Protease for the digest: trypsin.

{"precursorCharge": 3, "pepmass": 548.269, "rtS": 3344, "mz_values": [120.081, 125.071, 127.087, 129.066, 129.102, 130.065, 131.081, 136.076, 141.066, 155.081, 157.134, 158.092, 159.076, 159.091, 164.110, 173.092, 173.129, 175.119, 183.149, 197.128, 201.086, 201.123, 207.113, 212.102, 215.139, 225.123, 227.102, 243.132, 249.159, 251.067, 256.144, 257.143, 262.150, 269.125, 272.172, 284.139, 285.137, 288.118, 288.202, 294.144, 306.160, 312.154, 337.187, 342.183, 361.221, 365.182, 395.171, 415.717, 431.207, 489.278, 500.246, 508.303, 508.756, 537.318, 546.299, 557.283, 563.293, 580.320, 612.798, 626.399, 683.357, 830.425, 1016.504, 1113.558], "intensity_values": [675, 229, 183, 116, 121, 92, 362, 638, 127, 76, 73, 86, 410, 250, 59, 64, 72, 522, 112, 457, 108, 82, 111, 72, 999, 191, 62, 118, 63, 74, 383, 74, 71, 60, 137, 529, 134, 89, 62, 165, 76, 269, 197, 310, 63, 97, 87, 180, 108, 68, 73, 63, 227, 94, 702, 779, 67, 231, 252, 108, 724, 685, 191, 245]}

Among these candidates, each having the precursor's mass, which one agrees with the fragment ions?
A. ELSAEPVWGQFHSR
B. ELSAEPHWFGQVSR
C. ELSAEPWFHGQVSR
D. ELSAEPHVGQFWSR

Option C, ELSAEPWFHGQVSR.

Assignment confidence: almost certain
Ion assignments:
y1	175.119
y2	262.150
y3	361.221
y4	489.278
y5	546.299
y6	683.357
y6^2+	342.183
y7	830.425
y7^2+	415.717
y8	1016.504
y8^2+	508.756
y9	1113.558
y9^2+	557.283
b2	243.132
y1-NH3	158.092
y8-NH3^2+	500.246
y10-H2O^2+	612.798
b2-H2O	225.123
b3-H2O	312.154
a2	215.139
internal SA-CO	131.081
internal SA-H2O	141.066
internal SA	159.076
internal AE-CO	173.092
internal LS-CO	173.129
internal AE	201.086
internal LS	201.123
internal EP	227.102
internal PW-CO	256.144
internal PW	284.139
internal FH	285.137
internal SAE	288.118
internal PWF	431.207
imm. F	120.081
imm. W	159.091